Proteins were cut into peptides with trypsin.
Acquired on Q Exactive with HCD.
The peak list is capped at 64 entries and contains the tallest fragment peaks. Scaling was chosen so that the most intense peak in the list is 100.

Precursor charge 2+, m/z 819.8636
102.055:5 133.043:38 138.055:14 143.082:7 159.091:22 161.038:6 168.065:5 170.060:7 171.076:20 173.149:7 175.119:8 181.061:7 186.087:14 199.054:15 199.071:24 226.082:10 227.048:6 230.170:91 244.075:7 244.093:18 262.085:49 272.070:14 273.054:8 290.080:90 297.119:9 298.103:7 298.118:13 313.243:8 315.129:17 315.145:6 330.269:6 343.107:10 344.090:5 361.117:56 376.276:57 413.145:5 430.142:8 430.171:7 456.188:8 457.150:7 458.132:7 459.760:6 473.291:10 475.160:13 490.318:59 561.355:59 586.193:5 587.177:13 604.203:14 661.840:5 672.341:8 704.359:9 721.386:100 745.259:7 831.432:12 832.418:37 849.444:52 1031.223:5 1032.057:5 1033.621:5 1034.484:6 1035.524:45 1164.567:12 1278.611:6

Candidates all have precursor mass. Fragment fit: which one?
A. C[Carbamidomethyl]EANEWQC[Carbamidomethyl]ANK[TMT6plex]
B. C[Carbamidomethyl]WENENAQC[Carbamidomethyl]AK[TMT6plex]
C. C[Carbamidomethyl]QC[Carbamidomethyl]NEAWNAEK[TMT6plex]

Option: A; peptide: C[Carbamidomethyl]EANEWQC[Carbamidomethyl]ANK[TMT6plex].

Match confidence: 0.99
Fragment assignments:
imm(E)	102.055
a1	133.043
imm(W)	159.091
internal-AN	186.087
internal-NE-H2O	226.082
whole tag	230.170
internal-NE	244.093
a2	262.085
b2-H2O	272.070
b2	290.080
internal-EAN-H2O	297.119
internal-EAN	315.129
internal-WQ	315.145
b3-H2O	343.107
b3	361.117
y1	376.276
internal-NEW	430.171
b4-H2O	457.150
b4-NH3	458.132
y2-NH3	473.291
b4	475.160
y2	490.318
y3	561.355
b5-H2O	586.193
b5-NH3	587.177
b5	604.203
y4-NH3	704.359
y4	721.386
y5-NH3	832.418
y5	849.444
y6	1035.524
y7	1164.567
y8	1278.611